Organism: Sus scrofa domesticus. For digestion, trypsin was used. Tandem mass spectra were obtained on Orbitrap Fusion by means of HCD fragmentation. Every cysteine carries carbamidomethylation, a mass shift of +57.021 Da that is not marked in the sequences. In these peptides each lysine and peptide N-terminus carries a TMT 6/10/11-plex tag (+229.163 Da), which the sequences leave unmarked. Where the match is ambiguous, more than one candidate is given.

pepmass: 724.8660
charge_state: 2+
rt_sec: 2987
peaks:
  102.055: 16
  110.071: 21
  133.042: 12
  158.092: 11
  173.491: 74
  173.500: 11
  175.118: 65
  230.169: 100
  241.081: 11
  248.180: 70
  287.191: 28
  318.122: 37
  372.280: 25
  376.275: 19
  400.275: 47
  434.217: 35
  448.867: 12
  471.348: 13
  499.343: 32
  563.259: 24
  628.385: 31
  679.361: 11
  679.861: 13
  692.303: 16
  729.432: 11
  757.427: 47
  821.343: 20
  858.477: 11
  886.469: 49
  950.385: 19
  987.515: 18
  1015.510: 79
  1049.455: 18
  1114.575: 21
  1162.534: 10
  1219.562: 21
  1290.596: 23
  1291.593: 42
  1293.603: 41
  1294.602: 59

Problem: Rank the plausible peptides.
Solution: GLVEEEEVCR
Chance of being right: 99%

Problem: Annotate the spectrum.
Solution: 175.12 y1; 434.22 y3; 563.26 y4; 692.30 y5; 821.34 y6; 950.39 y7; 1049.46 y8; 1162.53 y9; 287.19 b1; 400.28 b2; 499.34 b3; 628.39 b4; 757.43 b5; 886.47 b6; 1015.51 b7; 1114.58 b8; 158.09 y1-NH3; 318.12 y2-NH3; 372.28 a2; 471.35 a3; 729.43 a5; 858.48 a6; 987.52 a7; 102.06 Imm-E; 133.04 Imm-C(cam); 230.17 tag ion